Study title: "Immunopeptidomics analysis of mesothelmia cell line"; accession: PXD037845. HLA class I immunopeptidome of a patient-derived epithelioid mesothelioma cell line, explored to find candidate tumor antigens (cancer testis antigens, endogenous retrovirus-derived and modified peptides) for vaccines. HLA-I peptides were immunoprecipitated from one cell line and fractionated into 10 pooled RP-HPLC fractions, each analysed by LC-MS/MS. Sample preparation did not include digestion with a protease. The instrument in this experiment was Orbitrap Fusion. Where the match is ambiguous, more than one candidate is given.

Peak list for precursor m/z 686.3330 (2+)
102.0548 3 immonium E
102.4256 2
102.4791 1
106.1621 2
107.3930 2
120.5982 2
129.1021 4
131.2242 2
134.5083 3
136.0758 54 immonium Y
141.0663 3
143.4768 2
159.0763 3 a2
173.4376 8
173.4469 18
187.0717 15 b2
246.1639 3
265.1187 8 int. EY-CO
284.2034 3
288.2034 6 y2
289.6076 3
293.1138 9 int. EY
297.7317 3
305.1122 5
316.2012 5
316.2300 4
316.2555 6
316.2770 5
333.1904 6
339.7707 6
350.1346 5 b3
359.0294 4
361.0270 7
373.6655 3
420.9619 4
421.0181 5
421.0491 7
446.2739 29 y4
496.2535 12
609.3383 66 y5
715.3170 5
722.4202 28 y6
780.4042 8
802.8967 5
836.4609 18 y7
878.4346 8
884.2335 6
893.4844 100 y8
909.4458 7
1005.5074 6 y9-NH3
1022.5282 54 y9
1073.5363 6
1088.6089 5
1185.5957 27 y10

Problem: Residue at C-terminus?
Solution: That is leucine or isoleucine (L/I).

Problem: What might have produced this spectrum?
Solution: GEYEGNLYGTRI
Certainty: confident, 99%
Other possibilities: n/a

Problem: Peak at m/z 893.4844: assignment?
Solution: The peak at m/z 893.4844 is assigned to y8, which represents the last 8 residues (GNLYGTRI), charge 1+.

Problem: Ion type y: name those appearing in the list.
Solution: y2, y4, y5, y6, y7, y8, y9 and y10.

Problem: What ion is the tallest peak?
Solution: For m/z 893.4844, the assignment is y8: the last 8 residues (GNLYGTRI), charge 1+.